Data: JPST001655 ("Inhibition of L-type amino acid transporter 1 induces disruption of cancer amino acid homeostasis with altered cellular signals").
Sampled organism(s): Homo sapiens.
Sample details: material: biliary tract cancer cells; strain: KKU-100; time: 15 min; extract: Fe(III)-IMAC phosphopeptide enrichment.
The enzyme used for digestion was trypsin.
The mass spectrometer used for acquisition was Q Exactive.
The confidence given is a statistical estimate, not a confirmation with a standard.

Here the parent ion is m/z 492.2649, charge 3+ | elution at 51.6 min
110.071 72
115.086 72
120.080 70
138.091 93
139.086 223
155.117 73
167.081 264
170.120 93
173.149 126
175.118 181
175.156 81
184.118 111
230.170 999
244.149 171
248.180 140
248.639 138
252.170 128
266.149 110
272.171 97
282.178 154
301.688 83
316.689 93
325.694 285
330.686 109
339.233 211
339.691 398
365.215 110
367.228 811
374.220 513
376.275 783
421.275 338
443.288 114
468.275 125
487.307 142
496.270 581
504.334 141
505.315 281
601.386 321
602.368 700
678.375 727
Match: unassigned
Precursor neutral mass: 1473.773 Da